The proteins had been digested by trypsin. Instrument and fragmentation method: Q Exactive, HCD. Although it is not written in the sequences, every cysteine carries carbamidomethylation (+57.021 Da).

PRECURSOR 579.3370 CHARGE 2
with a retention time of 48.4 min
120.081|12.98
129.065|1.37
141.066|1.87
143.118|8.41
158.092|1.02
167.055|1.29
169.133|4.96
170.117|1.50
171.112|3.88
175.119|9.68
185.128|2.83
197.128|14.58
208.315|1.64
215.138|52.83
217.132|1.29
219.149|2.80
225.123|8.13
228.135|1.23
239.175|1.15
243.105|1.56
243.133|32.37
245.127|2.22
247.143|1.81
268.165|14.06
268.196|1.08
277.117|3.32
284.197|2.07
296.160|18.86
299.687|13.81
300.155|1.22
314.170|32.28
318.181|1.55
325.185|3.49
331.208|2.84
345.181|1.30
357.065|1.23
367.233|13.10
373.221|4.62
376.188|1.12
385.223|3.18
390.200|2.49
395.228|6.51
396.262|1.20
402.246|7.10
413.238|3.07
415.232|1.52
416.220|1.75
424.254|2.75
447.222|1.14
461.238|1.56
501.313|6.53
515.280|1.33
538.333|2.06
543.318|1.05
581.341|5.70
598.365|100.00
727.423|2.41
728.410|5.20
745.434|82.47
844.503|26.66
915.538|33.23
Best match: ELAVFPVAGVR
Reliability: 0.99
PTMs: none; Precursor error: -0.9 ppm; Bond coverage: 8 of 10; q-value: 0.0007; Precursor neutral mass: 1156.659 Da; Stretches of unproven order: E1-L2, G9-V10
Fragment ions: imm. F at 120.081, int(AG) at 129.065, int(AV-CO) at 143.118, y1-NH3+ at 158.092, int(PV-CO) at 169.133, int(AV) at 171.112, y1+ at 175.119, int(LA) at 185.128, int(PV) at 197.128, a2+ at 215.138, int(FP-CO) at 217.132, int(VF-CO) at 219.149, b2-H2O+ at 225.123, int(VAG) at 228.135, b2+ at 243.133, int(FP) at 245.127, int(VF) at 247.143, int(PVA) at 268.165, int(LAV) at 284.197, b3-H2O+ at 296.160, y6++ at 299.687, b3+ at 314.170, int(AVF) at 318.181, int(PVAG) at 325.185, y3+ at 331.208, y7++ at 373.221, y4-NH3+ at 385.223, b4-H2O+ at 395.228, y4+ at 402.246, b4+ at 413.238, int(AVFP) at 415.232, int(PVAGV) at 424.254, y5+ at 501.313, y6-NH3+ at 581.341, y6+ at 598.365, y7-NH3+ at 728.410, y7+ at 745.434, y8+ at 844.503, y9+ at 915.538